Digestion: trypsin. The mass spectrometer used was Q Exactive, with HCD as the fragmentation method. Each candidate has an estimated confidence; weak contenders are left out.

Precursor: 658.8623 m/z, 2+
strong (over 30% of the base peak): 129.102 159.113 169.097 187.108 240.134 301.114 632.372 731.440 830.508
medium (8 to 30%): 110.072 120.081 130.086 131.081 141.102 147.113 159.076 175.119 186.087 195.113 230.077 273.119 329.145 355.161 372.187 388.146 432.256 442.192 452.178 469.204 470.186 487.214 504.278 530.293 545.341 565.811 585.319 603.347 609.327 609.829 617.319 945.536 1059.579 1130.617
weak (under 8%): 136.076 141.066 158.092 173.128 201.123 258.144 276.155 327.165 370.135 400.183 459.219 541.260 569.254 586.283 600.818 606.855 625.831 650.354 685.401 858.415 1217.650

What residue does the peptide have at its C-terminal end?
K, that is, lysine.

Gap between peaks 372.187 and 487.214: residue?
Between the peaks lies a gap of 115.027, matching aspartate (D), for which the residue mass is 115.027.

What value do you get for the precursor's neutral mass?
1315.710 Da, from (m/z − 1.00728) × 2.

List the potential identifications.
{"VSANDVVSIREK": "99%"}

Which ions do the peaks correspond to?
y1 +K 147.113; y2 +E 276.155; y3 +R 432.256; y4 +I 545.341; y5 +S 632.372; y6 +V 731.440; y7 +V 830.508; y8 +D 945.536; y9 +N 1059.579; y9++ 530.293; y10 +A 1130.617; y10++ 565.811; y11 +S 1217.650; y11++ 609.327; b2 +VS 187.108; b3 +A 258.144; b4 +N 372.187; b5 +D 487.214; b6 +V 586.283; y1-H2O 129.102; y1-NH3 130.086; y11-NH3++ 600.818; b2-H2O 169.097; b3-H2O 240.134; b4-NH3 355.161; b5-H2O 469.204; b5-NH3 470.186; b6-NH3 569.254; a2 159.113; a5 459.219; precursor-NH3++ 650.354; int. SA-CO 131.081; int. SA-H2O 141.066; int. AN-CO 158.092; int. SA 159.076; int. SI-CO 173.128; int. AN 186.087; int. SI 201.123; int. ND 230.077; int. SAN 273.119; int. AND 301.114; int. NDV 329.145; int. SAND 388.146; int. ANDV 400.183; y11++ isotope 609.829

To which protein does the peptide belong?
Small ribosomal subunit protein uS4 (rpsD, B6EPU8), residues 137 to 148.

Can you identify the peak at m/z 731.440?
The ion y6 accounts for m/z 731.440: the last 6 residues (VSIREK), charge 1+.

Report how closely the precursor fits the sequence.
Error in ppm: +0.4 (calculated m/z 658.8621).

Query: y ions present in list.
y1, y2, y3, y4, y5, y6, y7, y8, y9, y10 and y11.